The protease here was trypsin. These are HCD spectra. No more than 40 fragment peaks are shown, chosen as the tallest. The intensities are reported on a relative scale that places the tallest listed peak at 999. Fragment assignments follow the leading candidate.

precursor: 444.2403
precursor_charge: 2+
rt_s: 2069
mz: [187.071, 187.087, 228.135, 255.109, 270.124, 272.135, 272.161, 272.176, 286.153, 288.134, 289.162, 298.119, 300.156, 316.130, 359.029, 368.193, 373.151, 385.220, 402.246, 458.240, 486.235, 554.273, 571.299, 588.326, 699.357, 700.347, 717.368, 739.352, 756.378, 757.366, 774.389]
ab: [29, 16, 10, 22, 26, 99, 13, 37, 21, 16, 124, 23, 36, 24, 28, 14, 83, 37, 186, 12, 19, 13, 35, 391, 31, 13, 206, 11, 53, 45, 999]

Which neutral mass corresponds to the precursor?
Subtract 1.00728 from the m/z and multiply the result by 2: 886.466 Da.

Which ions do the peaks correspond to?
[(289.162, "y2"), (402.246, "y3"), (588.326, "y4"), (717.368, "y5"), (774.389, "y6"), (300.156, "b3"), (486.235, "b4"), (272.135, "y2-NH3"), (385.220, "y3-NH3"), (571.299, "y4-NH3"), (286.153, "y4-NH3²⁺"), (699.357, "y5-H2O"), (700.347, "y5-NH3"), (756.378, "y6-H2O"), (757.366, "y6-NH3"), (272.161, "a3"), (458.240, "a4"), (187.071, "int(GE)"), (228.135, "int(IN)"), (288.134, "int(EW-CO)"), (298.119, "int(EW-H2O)"), (316.130, "int(EW)"), (373.151, "int(GEW)")]

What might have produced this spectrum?
IGEWINR
Certainty: confident, 99%

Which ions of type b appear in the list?
b3 and b4.

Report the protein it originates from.
Sulfite reductase, dissimilatory-type, beta subunit (dsrB-1, Q8KE39), residues 316 to 322.

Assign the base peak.
The signal at m/z 774.389 is annotated y6: the last 6 residues (GEWINR), charge 1+.

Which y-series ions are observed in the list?
y2, y3, y4, y5 and y6.